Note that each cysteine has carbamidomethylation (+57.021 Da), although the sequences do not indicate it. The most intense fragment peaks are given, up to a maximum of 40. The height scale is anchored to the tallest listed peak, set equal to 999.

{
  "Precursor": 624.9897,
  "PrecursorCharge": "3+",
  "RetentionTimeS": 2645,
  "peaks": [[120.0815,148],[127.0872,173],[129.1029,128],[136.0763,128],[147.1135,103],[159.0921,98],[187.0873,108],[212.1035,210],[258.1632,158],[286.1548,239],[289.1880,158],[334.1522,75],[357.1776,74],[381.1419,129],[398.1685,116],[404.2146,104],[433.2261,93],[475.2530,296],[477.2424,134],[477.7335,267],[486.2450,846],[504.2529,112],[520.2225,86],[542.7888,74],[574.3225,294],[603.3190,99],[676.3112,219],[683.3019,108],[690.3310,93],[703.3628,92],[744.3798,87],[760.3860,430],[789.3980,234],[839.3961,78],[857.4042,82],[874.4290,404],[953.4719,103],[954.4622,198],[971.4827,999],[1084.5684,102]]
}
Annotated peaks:
147.1135  y_1
289.1880  y_3
404.2146  y_4
475.2530  y_5
574.3225  y_6
703.3628  y_7
760.3860  y_8
874.4290  y_9
971.4827  y_10
486.2450  y_10(2+)
1084.5684  y_11
542.7888  y_11(2+)
286.1548  b_2
433.2261  b_3
676.3112  b_6
789.3980  b_7
129.1029  y_1-18
857.4042  y_9-17
953.4719  y_10-18
954.4622  y_10-17
477.2424  y_10-18(2+)
477.7335  y_10-17(2+)
258.1632  a_2
212.1035  int(PN)
357.1776  int(ADGI)
398.1685  int(PNGE)
520.2225  int(WFAD)
120.0815  immonium F
159.0921  immonium W
First choice: VWFADGILPNGEVADAAK
Confidence: secure
PTMs: none
Chemical formula: C86H129N21O26
Calculated mass: 1871.9418 Da
Error: +2.9 ppm
Share of listed intensity explained: 85%
Protein: Zinc finger FYVE domain-containing protein 9 (ZFYVE9, O95405)
Protein positions: 828-845

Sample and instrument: The sample was prepared from Homo sapiens. Proteins were subjected to digestion with trypsin. Fragmentation mode: HCD.